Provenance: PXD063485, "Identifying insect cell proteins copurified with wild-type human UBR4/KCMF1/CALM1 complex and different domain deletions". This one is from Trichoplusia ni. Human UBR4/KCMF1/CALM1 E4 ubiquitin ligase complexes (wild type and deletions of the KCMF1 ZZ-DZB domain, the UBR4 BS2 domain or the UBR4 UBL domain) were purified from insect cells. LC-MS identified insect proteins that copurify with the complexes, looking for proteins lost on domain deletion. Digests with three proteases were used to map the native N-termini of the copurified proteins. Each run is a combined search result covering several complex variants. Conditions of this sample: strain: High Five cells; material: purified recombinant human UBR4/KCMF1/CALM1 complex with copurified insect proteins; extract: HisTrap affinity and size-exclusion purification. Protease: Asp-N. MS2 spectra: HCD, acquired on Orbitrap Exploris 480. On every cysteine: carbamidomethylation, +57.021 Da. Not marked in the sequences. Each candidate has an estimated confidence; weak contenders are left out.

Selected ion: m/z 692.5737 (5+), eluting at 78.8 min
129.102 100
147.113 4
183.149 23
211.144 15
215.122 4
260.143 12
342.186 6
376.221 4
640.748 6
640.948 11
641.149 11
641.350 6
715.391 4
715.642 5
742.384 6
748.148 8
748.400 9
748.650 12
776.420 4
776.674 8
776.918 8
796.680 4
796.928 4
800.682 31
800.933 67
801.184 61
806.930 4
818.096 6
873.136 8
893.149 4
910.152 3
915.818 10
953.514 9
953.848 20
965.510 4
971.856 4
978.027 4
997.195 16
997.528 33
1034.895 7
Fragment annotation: y1-H2O (129.10) | y1 (147.11) | b2 (260.14) | y4 (376.22) | y28^5 (640.75) | y28^5 isotope (640.95) | y28^5 2nd isotope (641.15) | y28^5 3rd isotope (641.35) | y13++ (742.38) | y23+++ (873.14) | y24+++ (915.82) | y25+++ (953.51) | y25+++ isotope (953.85) | y26+++ (997.20) | y26+++ isotope (997.53) | y27+++ (1034.90)
Candidates:
#1 MKPLMLQGHERAITQIKYNREGDLLFSAAK (prob. 0.90)
Modified residues: none | Calculated mass: 3457.8326 Da | Error: -0.1 ppm | Share of listed intensity explained: 47% | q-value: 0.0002 | Protein: Eukaryotic translation initiation factor 3 subunit I (LOC113494477, A0A7E5VK21) | Measured neutral mass: 3457.832 Da | Order not shown by the fragments: M1-K2, G8-K17, Y18-F26, S27-A29